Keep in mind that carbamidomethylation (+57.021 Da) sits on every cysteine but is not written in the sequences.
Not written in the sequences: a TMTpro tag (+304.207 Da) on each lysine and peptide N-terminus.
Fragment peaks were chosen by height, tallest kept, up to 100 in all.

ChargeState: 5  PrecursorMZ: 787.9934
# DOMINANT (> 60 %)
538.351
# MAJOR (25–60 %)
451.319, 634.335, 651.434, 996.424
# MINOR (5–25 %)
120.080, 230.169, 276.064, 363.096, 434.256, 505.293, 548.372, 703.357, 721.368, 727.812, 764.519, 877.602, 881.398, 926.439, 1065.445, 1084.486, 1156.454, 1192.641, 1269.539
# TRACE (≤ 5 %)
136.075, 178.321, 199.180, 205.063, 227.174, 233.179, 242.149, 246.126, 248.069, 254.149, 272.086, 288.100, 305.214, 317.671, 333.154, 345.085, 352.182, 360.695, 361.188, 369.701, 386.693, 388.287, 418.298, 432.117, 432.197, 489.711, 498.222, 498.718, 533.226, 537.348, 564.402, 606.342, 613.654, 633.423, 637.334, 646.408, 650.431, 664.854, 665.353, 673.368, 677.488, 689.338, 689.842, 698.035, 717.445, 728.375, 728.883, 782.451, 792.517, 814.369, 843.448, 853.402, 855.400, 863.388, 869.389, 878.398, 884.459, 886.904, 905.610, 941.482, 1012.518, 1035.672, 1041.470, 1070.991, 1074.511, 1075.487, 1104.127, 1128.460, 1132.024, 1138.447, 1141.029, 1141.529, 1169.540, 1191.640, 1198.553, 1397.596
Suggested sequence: EAESCDCLQGFQLTHSLGGGTGSGM(+15.99)GTLLISK
Match confidence: tentative, 60%
Close rivals: EAESCDCLQGFQLTHSLGGGTGSGM(+15.99)GTLLLSK [doubtful, 35%]
The I/L forms fit the peaks equally well.
Labelled peaks, taking the likeliest candidate:
451.319	y1+
538.351	y2+
651.434	y3+
764.519	y4+
877.602	y5+
1035.672	y7+
434.256	b1+
505.293	b2+
634.335	b3+
721.368	b4+
881.398	b5+
996.424	b6+
1156.454	b7+
1269.539	b8+
1397.596	b9+
1084.486	b16++
1141.029	b17++
1169.540	b18++
633.423	y3-H2O+
703.357	b4-H2O+
863.388	b5-H2O+
1138.447	b7-H2O+
1075.487	b16-H2O++
1132.024	b17-H2O++
606.342	a3+
853.402	a5+
1128.460	a7+
199.180	internal-LL-CO
205.063	internal-GM(+15.99)
227.174	internal-LL
242.149	internal-LQ
248.069	internal-SC
276.064	internal-CD
333.154	internal-QGF
345.085	internal-SCD-H2O
363.096	internal-SCD
120.080	imm. F
305.214	tag ion
1141.529	b17++ isotope

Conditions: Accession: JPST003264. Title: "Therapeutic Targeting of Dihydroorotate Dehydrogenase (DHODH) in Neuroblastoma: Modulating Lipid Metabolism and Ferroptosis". Taxon: Homo sapiens. Experimental condition: strain: SK-N-BE(2)C; material: cells; medium: DMEM with 10% fetal bovine serum; mixed conditions: Regorafenib vs DMSO vehicle, DHODH shRNA knockdown vs LacZ control; fraction: fraction 7. For digestion, trypsin was used. Precursors were fragmented using HCD; instrument: Orbitrap Fusion Lumos.